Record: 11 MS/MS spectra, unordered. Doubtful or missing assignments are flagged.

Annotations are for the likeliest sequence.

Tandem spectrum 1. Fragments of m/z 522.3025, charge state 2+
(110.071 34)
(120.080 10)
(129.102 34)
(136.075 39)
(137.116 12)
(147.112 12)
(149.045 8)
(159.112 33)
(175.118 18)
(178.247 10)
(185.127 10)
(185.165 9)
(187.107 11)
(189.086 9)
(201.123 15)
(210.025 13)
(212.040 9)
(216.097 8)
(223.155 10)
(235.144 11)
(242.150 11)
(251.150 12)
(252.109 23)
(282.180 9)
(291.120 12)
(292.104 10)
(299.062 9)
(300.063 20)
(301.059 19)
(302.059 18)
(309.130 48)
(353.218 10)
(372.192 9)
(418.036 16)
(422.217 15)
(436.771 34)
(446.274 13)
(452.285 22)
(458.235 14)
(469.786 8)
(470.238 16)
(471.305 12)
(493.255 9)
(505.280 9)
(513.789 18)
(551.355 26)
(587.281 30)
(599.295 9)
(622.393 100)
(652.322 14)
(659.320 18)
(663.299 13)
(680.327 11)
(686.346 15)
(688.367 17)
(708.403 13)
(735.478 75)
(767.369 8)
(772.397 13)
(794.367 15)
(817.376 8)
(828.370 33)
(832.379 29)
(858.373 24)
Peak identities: 185.127 y1, 282.180 y2, 353.218 y3, 452.285 y4, 551.355 y5, 622.393 y6, 735.478 y7, 436.771 y8²⁺, 309.130 b3, 422.217 b4, 493.255 b5, 291.120 b3-H2O, 292.104 b3-NH3, 513.789 p-NH3²⁺, 110.071 imm(H)
Plausible peptides:
#1 NGHLAVVAPR[Label:13C(6)15N(4)] 0.99
Theoretical neutral mass: 1042.5911 Da | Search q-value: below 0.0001 | Order taken from the database: N1-G2

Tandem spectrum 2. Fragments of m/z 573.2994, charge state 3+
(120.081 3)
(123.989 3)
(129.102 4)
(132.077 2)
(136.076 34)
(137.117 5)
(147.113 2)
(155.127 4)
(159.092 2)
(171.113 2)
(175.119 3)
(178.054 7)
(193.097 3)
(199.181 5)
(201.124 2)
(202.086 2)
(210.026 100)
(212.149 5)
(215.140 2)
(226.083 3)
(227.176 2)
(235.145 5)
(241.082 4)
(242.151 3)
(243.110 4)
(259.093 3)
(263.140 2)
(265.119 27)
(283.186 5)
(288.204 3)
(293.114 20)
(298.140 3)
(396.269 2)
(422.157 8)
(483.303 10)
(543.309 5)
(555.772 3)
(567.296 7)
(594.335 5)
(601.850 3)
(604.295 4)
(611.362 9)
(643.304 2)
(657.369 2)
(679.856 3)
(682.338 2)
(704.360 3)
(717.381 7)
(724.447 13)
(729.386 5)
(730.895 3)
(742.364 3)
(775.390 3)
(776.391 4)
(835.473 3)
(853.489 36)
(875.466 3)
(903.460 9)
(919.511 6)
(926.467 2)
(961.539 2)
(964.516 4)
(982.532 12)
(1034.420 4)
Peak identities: 155.127 y1, 961.539 y8, 601.850 y10²⁺, 730.895 y12²⁺, 137.117 y1-H2O, 657.369 y11-H2O²⁺, 241.082 b2-NH3, 567.296 p-H2O³⁺
Plausible peptides:
#1 QEEELQAK[Label:13C(6)15N(2)]DEELLK[Label:13C(6)15N(2)] 0.25
#2 another sequence or form 0.75

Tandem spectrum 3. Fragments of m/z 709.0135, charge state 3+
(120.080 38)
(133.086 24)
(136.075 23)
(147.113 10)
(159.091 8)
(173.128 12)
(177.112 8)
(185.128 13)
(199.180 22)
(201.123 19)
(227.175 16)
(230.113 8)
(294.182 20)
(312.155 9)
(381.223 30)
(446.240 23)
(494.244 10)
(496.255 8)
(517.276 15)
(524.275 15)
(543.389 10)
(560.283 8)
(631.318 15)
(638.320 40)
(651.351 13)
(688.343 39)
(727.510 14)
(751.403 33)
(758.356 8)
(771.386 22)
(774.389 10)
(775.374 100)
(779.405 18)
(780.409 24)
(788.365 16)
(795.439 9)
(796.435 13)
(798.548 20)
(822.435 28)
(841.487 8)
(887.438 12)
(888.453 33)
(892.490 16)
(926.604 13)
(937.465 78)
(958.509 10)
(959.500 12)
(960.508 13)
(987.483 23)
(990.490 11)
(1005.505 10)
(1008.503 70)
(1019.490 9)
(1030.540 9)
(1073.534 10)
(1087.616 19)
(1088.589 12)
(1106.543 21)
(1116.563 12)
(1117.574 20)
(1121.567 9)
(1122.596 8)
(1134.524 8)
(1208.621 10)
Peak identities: 185.128 y1, 446.240 y4, 517.276 y5, 631.318 y6, 688.343 y7, 775.374 y8, 888.453 y9, 1019.490 y10, 1134.524 y11, 230.113 b3, 1106.543 b11, 758.356 y8-NH3, 120.080 imm(F)
Plausible peptides:
#1 AGTLSITEFADMLSGNAGGFR[Label:13C(6)15N(4)] 0.99
Theoretical neutral mass: 2124.0185 Da | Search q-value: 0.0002 | Order taken from the database: A1-T3, L4-A10, G18-F20

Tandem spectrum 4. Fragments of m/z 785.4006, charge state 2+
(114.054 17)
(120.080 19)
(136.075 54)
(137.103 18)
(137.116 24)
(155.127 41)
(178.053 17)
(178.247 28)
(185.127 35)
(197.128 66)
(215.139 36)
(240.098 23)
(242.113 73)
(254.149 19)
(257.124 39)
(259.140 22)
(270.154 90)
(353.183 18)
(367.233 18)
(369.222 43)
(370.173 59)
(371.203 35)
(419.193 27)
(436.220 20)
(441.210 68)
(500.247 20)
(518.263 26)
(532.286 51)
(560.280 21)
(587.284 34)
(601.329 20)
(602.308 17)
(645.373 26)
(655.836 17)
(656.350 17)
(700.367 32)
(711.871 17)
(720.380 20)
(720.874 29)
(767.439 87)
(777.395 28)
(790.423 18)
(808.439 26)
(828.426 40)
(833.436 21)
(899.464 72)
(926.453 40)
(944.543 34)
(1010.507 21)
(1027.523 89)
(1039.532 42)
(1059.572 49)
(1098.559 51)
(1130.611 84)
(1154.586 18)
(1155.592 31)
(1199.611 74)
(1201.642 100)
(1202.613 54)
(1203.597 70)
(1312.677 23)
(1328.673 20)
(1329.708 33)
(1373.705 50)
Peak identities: 185.127 y1, 371.203 y2, 500.247 y3, 587.284 y4, 700.367 y5, 828.426 y6, 899.464 y7, 1027.523 y8, 1098.559 y9, 720.874 y12²⁺, 1199.611 b11, 1010.507 y8-NH3, 711.871 y12-H2O²⁺, 353.183 b3-H2O, 215.139 a2
Plausible peptides:
#1 ELQTAQAQLSEWR[Label:13C(6)15N(4)] 0.99
Theoretical neutral mass: 1568.7822 Da | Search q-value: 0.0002 | Order taken from the database: L2-T4

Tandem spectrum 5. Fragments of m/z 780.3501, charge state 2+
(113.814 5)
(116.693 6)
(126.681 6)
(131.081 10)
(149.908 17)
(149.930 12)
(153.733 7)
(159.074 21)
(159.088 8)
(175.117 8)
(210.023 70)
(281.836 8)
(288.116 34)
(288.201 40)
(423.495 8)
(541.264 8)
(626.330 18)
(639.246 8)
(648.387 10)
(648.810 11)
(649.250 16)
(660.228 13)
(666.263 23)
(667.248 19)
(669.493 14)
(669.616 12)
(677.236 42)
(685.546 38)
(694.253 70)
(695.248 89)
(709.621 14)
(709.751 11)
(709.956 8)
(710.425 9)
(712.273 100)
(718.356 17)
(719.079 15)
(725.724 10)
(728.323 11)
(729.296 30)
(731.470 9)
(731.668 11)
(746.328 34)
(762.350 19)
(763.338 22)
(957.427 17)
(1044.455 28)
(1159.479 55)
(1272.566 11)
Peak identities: 626.330 y7, 957.427 y10, 1044.455 y11, 1159.479 y12, 1272.566 y13, 159.074 b2, 288.116 b3, 131.081 a2
Plausible peptides:
#1 SAEIDSDDTGGSAAQK[Label:13C(6)15N(2)] 0.90
Theoretical neutral mass: 1558.6838 Da | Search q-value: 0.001 | Order taken from the database: S1-A2, D7-T9, G10-K16

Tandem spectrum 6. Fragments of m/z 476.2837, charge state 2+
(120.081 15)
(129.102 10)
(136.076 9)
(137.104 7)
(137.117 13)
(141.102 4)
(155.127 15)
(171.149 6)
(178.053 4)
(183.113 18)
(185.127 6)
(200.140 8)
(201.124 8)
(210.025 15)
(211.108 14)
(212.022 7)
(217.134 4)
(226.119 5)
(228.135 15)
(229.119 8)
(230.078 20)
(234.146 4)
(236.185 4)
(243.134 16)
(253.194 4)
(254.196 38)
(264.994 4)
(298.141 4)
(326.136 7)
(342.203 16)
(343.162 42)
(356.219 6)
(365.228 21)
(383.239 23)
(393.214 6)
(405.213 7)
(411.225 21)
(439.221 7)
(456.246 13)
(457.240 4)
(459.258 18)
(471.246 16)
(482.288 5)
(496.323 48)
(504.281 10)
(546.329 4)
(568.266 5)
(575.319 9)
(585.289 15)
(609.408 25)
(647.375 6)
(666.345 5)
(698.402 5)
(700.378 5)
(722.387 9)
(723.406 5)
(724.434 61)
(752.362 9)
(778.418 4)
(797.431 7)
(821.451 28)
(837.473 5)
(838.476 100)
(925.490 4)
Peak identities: 155.127 y1, 254.196 y2, 383.239 y3, 496.323 y4, 609.408 y5, 724.434 y6, 838.476 y7, 228.135 b2, 343.162 b3, 456.246 b4, 137.117 y1-H2O, 236.185 y2-H2O, 365.228 y3-H2O, 821.451 y7-NH3, 411.225 y7-NH3²⁺, 211.108 b2-NH3, 326.136 b3-NH3, 439.221 b4-NH3, 200.140 a2, 201.124 int(DI-CO), 229.119 int(DI), 230.078 int(ND), 243.134 int(IE), 342.203 int(DII), 356.219 int(IIE), 471.246 int(DIIE)
Plausible peptides:
#1 INDIIEVK[Label:13C(6)15N(2)] 0.99
Theoretical neutral mass: 950.5528 Da | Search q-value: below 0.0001 | Order taken from the database: none

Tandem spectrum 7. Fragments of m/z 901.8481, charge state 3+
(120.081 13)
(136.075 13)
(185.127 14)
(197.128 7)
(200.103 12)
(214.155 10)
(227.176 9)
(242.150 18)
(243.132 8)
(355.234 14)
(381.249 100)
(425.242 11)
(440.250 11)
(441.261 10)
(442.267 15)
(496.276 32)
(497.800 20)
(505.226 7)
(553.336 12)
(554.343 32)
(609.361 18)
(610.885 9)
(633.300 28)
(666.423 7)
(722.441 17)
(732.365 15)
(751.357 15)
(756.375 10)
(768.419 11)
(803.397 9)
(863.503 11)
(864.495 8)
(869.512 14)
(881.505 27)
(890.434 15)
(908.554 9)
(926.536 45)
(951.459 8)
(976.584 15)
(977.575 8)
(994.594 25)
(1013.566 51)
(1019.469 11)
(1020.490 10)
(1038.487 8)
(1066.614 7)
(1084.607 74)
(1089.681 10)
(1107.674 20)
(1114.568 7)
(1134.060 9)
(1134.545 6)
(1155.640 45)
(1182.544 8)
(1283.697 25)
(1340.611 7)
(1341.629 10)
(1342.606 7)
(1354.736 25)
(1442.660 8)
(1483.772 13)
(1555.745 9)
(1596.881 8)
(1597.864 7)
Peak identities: 185.127 y1, 381.249 y3, 496.276 y4, 609.361 y5, 722.441 y6, 869.512 y7, 926.536 y8, 1013.566 y9, 1084.607 y10, 1155.640 y11, 1283.697 y12, 1354.736 y13, 1483.772 y14, 242.150 b2, 355.234 b3, 442.267 b4, 768.419 b8, 881.505 b9, 994.594 b10, 1107.674 b11, 425.242 b4-NH3, 863.503 b9-H2O, 976.584 b10-H2O, 977.575 b10-NH3, 214.155 a2, 197.128 int(PV), 200.103 int(AQ), 227.176 int(LL), 243.132 int(LE), 440.250 int(PGTAL), 553.336 int(PGTALI), 120.081 imm(F)
Plausible peptides:
#1 QLLSPGTALILLEAQAASGFLLDPVR[Label:13C(6)15N(4)] 0.99
Theoretical neutral mass: 2702.5246 Da | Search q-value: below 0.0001 | Order taken from the database: Q1-L2, P5-A8, P24-V25

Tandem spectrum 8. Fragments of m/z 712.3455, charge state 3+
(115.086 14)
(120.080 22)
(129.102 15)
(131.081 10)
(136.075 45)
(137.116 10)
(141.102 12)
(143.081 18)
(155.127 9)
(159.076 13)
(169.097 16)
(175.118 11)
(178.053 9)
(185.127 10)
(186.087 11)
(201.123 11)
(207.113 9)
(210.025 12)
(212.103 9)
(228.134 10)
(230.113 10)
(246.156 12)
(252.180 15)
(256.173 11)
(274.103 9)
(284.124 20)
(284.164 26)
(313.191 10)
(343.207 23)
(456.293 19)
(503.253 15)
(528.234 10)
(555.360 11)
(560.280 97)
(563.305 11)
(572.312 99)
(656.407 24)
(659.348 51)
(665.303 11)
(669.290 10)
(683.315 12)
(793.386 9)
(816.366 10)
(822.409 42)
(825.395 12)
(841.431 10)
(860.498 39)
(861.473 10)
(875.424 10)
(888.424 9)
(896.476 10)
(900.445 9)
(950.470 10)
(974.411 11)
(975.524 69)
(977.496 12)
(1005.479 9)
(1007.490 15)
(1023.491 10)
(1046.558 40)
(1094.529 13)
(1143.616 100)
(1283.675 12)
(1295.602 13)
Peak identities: 155.127 y1, 256.173 y2, 343.207 y3, 456.293 y4, 555.360 y5, 656.407 y6, 860.498 y8, 975.524 y9, 1046.558 y10, 1143.616 y11, 572.312 y11²⁺, 143.081 b2, 230.113 b3, 137.116 y1-H2O, 563.305 y11-H2O²⁺, 1283.675 y13-H2O, 1023.491 y21-H2O²⁺, 212.103 b3-H2O, 974.411 b11-H2O, 115.086 a2, 131.081 int(AS-CO), 141.102 int(PA-CO), 159.076 int(AS), 169.097 int(PA), 201.123 int(TV), 274.103 int(SAD), 284.124 int(PAD), 120.080 imm(F)
Plausible peptides:
#1 AASADSTTEGTPADGFTVLSTK[Label:13C(6)15N(2)] 0.99
Theoretical neutral mass: 2134.0157 Da | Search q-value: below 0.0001 | Order taken from the database: A4-T11, G15-F16

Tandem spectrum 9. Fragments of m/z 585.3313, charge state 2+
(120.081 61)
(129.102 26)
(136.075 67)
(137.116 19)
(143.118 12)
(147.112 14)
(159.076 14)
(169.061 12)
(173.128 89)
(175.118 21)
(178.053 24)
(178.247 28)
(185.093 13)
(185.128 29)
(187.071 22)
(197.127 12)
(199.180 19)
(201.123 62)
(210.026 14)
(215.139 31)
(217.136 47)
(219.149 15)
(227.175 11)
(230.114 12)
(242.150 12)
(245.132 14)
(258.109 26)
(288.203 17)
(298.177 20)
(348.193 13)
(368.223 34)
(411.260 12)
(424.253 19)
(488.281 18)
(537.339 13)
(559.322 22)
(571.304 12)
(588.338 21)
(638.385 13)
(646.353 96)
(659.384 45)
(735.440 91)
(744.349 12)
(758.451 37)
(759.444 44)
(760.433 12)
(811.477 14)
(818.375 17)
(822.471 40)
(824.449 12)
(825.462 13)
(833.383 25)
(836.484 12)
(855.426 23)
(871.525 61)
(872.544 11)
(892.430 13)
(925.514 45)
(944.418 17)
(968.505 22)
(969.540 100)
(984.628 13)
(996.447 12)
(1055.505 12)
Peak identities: 185.128 y1, 424.253 y4, 537.339 y5, 638.385 y6, 735.440 y7, 368.223 y7²⁺, 822.471 y8, 969.540 y9, 201.123 b2, 348.193 b3, 173.128 a2, 120.081 imm(F)
Plausible peptides:
#1 TVFSPTLPAAR[Label:13C(6)15N(4)] 0.99
Theoretical neutral mass: 1168.6480 Da | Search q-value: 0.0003 | Order taken from the database: T1-V2, P8-A10

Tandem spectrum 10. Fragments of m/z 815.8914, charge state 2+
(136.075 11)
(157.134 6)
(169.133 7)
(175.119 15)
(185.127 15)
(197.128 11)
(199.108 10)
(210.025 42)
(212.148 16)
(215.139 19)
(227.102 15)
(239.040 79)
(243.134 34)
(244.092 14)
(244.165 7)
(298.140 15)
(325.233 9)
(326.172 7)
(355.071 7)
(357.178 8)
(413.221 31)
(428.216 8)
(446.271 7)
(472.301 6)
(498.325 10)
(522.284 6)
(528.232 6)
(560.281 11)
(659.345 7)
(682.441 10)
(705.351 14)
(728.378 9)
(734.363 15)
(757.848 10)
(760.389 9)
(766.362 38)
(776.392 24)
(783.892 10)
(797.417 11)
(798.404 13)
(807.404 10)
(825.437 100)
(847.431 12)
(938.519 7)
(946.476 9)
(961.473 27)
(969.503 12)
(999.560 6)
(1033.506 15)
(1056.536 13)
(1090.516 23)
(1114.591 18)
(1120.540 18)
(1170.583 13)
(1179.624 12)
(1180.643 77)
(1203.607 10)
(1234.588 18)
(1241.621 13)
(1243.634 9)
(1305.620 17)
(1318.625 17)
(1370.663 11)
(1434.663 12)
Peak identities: 185.127 y1, 498.325 y4, 760.389 y6, 946.476 y7, 1033.506 y8, 1120.540 y9, 1234.588 y10, 1305.620 y11, 1434.663 y12, 766.362 y13²⁺, 197.128 b2, 326.172 b3, 969.503 y8-CH4SO, 1056.536 y9-CH4SO, 1170.583 y10-CH4SO, 1241.621 y11-CH4SO, 1370.663 y12-CH4SO, 734.363 y13-CH4SO²⁺, 757.848 y13-NH3²⁺, 169.133 a2, 783.892 p-CH4SO²⁺
Plausible peptides:
#1 VPEANSSWM[Oxidation]DTVIR[Label:13C(6)15N(4)] 0.98
Theoretical neutral mass: 1629.7696 Da | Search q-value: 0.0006 | Order taken from the database: M9-D10, T11-I13

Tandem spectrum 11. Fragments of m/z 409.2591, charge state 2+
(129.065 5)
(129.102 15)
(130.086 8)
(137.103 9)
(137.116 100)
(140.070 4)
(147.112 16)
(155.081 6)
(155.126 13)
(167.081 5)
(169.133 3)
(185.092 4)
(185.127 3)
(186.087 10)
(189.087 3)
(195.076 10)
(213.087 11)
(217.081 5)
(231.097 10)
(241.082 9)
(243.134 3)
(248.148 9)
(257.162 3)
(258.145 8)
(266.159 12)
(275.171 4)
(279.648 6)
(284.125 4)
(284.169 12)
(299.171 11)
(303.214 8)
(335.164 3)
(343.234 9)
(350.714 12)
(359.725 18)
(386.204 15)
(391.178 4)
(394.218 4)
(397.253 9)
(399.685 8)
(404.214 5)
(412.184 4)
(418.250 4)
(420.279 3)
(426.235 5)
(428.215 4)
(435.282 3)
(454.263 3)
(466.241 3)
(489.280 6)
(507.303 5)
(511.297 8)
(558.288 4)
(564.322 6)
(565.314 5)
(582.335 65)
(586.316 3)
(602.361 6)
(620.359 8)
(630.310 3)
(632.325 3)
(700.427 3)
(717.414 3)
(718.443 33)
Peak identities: 155.126 y1, 284.169 y2, 397.253 y3, 511.297 y4, 582.335 y5, 718.443 y6, 359.725 y6²⁺, 137.116 y1-H2O, 266.159 y2-H2O, 564.322 y5-H2O, 700.427 y6-H2O, 299.171 int(ANL), 428.215 int(ANLE), 435.282 int(K[Label:13C(6)15N(2)]ANL)
Plausible peptides:
#1 VK[Label:13C(6)15N(2)]ANLEK[Label:13C(6)15N(2)] 0.99
Theoretical neutral mass: 816.5040 Da | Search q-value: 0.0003 | Order taken from the database: none

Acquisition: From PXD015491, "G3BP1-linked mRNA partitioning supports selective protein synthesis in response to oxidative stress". The sample was prepared from Homo sapiens. The digesting enzyme was trypsin. Peptides were fragmented with HCD and the spectra were recorded on Orbitrap Fusion Lumos.